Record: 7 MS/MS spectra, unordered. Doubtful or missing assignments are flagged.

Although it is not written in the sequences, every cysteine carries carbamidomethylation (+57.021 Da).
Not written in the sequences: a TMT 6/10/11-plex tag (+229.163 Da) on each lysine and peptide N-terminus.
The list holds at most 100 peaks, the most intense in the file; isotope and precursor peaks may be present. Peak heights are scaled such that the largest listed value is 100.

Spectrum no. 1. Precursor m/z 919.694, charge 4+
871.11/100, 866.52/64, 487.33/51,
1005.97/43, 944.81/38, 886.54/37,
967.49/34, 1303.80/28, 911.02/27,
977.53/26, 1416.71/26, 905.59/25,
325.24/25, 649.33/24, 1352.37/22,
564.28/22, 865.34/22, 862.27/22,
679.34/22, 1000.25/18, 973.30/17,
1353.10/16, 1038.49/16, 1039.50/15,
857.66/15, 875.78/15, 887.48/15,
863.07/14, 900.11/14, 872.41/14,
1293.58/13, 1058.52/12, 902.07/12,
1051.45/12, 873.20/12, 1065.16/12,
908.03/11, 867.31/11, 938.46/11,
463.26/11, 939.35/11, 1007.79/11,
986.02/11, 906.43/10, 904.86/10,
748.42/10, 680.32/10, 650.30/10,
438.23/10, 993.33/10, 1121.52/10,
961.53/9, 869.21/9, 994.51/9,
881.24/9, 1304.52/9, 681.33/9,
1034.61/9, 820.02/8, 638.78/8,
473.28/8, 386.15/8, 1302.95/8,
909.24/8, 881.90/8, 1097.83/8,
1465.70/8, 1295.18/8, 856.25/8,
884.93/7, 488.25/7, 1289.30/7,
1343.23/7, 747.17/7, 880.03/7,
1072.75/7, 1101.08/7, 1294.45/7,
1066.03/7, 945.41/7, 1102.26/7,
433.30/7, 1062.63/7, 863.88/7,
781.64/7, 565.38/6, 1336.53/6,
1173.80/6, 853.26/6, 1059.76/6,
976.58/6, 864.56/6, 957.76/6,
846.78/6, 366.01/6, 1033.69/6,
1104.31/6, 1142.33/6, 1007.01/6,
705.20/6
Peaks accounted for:
ion	m/z
b4-H3PO4 2+	325.24
b1	386.15
y5 2+	433.30
b6-H3PO4 2+	438.23
y2	463.26
b6 2+	487.33
y3	564.28
y3 M+1	565.38
b4-H3PO4	649.33
b4-H3PO4 M+1	650.30
y4	679.34
y4 M+1	680.32
b4	747.17
y5	865.34
y20 3+	944.81
b21-H3PO4 3+	967.49
b6	973.30
y6	993.33
b13 2+	1005.97
y7	1121.52
y18 2+	1303.80
y9	1336.53
y19 2+	1352.37
y20 2+	1416.71
y10	1465.70
Interpretation: RPPS(ph)PEPSTKVS(ph)EEAESQQQWDTSK
Estimated confidence: weak, 55%
Also possible: RPPS(ph)PEPS(ph)TKVSEEAESQQQWDTSK, very weak, 20%; RPPS(ph)PEPST(ph)KVSEEAESQQQWDTSK, very weak, 15%; RPPS(ph)PEPSTKVSEEAES(ph)QQQWDTSK, very weak, 10%
Precursor neutral mass: 3674.747 Da

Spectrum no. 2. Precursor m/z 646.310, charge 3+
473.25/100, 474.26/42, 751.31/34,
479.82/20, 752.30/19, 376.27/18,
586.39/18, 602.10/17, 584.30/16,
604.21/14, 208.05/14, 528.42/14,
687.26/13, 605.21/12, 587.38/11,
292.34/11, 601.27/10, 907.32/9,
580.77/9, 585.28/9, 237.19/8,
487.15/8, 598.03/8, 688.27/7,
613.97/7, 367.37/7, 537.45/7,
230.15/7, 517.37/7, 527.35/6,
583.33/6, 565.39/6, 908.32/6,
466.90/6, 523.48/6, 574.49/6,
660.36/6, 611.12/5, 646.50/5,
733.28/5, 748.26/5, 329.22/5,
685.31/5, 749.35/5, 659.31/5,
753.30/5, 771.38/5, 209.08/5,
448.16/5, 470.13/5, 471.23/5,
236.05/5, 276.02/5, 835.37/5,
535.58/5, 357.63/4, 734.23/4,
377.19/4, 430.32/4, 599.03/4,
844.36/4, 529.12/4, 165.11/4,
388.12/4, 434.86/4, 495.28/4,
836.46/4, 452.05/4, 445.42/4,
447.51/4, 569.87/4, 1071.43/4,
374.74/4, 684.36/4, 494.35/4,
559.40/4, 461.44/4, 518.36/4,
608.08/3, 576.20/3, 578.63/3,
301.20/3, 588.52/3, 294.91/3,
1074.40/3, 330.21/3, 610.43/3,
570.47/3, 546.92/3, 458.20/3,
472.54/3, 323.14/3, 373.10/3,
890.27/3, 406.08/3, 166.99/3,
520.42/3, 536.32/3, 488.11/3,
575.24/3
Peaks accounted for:
ion	m/z
b1	329.22
y1	376.27
y1 M+1	377.19
b2	430.32
y2	473.25
y2 M+1	474.26
b3	517.37
y3-NH3	584.30
b9-H2O 2+ or b4-H2O	586.39
y3	601.27
b4	604.21
y4	748.26
b5	751.31
b5 M+1	752.30
y5	835.37
b7-H3PO4	907.32
b7-H3PO4 M+1	908.32
Interpretation: VTSSM(ox)SS(ph)PSM(ox)QPK
Estimated confidence: moderate, 70%
Also possible: VTSSM(ox)S(ph)SPSM(ox)QPK, very weak, 25%
Precursor neutral mass: 1935.908 Da

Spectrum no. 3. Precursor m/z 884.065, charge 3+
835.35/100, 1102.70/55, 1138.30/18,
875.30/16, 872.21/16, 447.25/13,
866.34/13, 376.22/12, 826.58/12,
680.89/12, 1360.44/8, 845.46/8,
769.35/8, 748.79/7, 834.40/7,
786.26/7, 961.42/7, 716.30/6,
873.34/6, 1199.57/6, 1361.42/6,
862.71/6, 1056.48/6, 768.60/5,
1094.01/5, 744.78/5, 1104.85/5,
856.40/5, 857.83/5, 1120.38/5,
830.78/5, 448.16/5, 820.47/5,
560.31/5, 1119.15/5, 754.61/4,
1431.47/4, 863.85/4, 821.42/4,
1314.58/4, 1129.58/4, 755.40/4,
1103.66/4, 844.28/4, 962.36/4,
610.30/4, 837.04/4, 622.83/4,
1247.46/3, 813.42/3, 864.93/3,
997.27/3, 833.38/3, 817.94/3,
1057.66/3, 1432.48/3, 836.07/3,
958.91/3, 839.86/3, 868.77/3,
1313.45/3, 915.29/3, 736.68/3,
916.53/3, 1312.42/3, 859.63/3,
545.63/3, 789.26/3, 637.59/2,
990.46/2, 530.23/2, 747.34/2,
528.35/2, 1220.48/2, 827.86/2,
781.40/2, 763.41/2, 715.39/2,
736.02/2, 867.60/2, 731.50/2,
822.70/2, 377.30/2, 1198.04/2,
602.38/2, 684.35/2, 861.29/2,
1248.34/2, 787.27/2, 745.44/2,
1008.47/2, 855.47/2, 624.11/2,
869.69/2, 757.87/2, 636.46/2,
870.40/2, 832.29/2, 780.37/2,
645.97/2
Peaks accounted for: -
Interpretation: no peptide assigned
Precursor neutral mass: 2649.173 Da

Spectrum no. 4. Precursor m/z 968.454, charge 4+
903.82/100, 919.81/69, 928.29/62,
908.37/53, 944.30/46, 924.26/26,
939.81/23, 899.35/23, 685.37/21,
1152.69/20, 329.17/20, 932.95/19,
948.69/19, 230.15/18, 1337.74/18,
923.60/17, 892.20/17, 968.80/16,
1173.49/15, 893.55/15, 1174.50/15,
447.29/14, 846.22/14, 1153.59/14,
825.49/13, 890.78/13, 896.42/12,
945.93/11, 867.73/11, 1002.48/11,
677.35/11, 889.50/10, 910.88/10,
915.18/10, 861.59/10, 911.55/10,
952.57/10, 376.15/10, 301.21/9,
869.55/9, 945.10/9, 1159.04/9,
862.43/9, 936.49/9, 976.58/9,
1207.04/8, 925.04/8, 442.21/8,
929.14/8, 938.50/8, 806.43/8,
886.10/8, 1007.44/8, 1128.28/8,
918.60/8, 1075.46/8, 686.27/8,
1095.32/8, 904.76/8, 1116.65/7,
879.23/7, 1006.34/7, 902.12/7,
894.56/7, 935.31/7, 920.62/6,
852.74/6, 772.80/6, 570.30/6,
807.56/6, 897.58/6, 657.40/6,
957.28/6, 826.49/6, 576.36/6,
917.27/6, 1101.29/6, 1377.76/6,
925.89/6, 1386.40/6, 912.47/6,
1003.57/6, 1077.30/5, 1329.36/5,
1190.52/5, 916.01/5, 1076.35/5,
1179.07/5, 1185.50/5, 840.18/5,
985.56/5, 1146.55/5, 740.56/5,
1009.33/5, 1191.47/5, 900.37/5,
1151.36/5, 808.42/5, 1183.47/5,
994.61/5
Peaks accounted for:
ion	m/z
y1	376.15
y2	447.29
y6	861.59
y16 2+	936.49
p-H3PO4 4+	944.30
y7	948.69
Interpretation: DMLMGSS(ph)PAGGLPVS(ph)PISYPGPVGS(ph)VSPPYGAK
Estimated confidence: very weak, 15%
Also possible: DMLMGSS(ph)PAGGLPVSPIS(ph)YPGPVGS(ph)VSPPYGAK, very weak, 15%; DMLMGS(ph)SPAGGLPVS(ph)PISYPGPVGS(ph)VSPPYGAK, very weak, 15%; DMLMGS(ph)SPAGGLPVSPIS(ph)YPGPVGS(ph)VSPPYGAK, very weak, 10%
Precursor neutral mass: 3869.787 Da

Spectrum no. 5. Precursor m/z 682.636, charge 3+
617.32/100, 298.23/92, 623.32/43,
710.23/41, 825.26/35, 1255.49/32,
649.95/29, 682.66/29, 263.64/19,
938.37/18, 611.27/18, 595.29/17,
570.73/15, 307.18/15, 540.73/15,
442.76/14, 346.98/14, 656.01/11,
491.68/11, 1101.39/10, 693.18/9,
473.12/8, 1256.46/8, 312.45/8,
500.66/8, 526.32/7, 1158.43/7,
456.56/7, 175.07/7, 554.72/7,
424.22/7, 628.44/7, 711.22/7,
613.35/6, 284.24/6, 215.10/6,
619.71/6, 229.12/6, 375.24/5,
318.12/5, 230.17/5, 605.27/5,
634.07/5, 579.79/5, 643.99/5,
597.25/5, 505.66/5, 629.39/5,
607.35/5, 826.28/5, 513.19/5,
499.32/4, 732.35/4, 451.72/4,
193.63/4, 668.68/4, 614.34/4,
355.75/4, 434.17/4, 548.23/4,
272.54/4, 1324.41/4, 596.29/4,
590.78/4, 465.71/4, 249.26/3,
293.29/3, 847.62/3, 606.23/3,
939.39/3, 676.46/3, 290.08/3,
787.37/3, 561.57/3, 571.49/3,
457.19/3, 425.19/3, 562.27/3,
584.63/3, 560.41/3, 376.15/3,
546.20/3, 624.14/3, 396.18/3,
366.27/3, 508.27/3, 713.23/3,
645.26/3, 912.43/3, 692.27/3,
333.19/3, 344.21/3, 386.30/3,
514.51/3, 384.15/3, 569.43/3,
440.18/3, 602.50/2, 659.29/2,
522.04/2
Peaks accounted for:
ion	m/z
y1	175.07
b3-H3PO4 2+ or y4 2+	263.64
b3 2+ or y5 2+	312.45
b4-H3PO4 2+	346.98
b1	386.30
b6-H3PO4 2+	424.22
b2-NH3	440.18
b2	457.19
b6 2+	473.12
b7-H3PO4 2+	505.66
b7 2+	554.72
b8-H3PO4 2+	562.27
y10-H2O 2+	570.73
y10 2+	579.79
b8 2+	611.27
y5	623.32
p-H3PO4 3+	649.95
b9 2+	668.68
y6-H2O	692.27
b4-H3PO4 or y6-NH3	693.18
y6	710.23
y6 M+1	711.22
y7	825.26
y7 M+1	826.28
y8	938.37
y8 M+1	939.39
y9	1101.39
y10	1158.43
y11	1255.49
y11 M+1	1256.46
Interpretation: RAS(ph)S(ph)PGYIDSPTYSR
Estimated confidence: very strong, 99%
Modified residues: phosphorylation on S3 and phosphorylation on S4
Calculated monoisotopic mass: 2044.8859 Da
Precursor neutral mass: 2044.886 Da
Order not fixed by the main ion series: P11-S14

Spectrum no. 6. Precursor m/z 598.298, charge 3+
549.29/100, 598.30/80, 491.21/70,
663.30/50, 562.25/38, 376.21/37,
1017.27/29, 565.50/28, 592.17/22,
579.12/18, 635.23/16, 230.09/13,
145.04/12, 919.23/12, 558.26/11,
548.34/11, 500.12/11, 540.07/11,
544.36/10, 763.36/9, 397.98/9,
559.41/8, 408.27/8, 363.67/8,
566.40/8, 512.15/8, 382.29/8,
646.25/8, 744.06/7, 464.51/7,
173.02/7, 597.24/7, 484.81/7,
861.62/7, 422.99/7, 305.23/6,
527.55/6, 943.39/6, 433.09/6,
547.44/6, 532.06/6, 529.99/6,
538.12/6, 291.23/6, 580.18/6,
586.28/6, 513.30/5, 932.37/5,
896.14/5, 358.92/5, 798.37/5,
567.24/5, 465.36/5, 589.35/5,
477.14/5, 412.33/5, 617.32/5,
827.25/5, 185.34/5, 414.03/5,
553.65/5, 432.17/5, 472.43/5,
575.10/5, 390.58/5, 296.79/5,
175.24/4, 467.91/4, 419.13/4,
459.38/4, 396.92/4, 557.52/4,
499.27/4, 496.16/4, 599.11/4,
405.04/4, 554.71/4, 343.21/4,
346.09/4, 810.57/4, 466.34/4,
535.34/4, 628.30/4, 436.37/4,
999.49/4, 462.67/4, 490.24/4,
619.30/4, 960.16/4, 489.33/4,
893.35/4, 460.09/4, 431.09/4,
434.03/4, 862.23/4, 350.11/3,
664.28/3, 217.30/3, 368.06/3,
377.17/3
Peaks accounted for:
ion	m/z
y1	376.21
y1 M+1	377.17
y6-H2O 2+	408.27
y2	491.21
b2	496.16
b3-H3PO4	499.27
b7-H2O 2+	500.12
y3	562.25
b3-H2O	579.12
b3-H2O M+1	580.18
p-H2O 3+	592.17
y4	663.30
y4 M+1	664.28
b5-H2O	827.25
b7	1017.27
Interpretation: S(ph)VTM(ox)TDGLTADK
Estimated confidence: strong, 95%
Modified residues: phosphorylation on S1 and oxidation on M4
Calculated monoisotopic mass: 1791.8731 Da
Precursor neutral mass: 1791.872 Da
Order not fixed by the main ion series: S1-V2, T3-G7

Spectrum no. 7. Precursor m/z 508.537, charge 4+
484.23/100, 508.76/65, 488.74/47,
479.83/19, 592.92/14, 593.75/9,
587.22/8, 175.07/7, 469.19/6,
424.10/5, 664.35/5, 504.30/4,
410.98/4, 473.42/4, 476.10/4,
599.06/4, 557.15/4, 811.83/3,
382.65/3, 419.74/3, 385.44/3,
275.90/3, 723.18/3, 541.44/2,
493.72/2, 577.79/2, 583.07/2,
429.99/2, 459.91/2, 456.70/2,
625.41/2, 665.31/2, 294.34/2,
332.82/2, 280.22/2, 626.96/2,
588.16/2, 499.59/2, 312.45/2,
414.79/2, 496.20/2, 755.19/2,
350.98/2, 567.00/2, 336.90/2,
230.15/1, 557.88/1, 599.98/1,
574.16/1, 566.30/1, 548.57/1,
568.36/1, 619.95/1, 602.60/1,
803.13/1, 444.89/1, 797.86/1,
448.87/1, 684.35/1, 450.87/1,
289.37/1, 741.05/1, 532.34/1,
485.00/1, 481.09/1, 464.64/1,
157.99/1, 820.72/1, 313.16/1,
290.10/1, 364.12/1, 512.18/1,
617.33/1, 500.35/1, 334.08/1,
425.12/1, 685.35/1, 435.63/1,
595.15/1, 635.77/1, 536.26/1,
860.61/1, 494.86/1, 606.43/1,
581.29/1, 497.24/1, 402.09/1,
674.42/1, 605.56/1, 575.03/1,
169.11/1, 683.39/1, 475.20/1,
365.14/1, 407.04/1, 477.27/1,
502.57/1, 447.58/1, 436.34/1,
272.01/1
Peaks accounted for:
ion	m/z
y1	175.07
b3-H3PO4 2+	385.44
y7 2+	410.98
b9-H3PO4 3+	479.83
p-H3PO4 4+	484.23
y10 2+	583.07
y6	664.35
y6 M+1	665.31
b11-H3PO4 2+	811.83
Interpretation: KLS(ph)TQDRPAAIHR
Estimated confidence: strong, 85%
Also possible: KLST(ph)QDRPAAIHR, very weak, 15%
Modified residues: phosphorylation on S3
Calculated monoisotopic mass: 2030.1192 Da
Precursor neutral mass: 2030.119 Da
Order not fixed by the main ion series: K1-S3, T4-D6, P8-H12

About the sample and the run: The material is from Homo sapiens. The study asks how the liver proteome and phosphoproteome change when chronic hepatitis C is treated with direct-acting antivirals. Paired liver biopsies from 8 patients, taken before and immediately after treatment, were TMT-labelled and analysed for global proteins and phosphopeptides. Acquired on Orbitrap Fusion. MS2 resolution: low (0.5 m/z tolerance).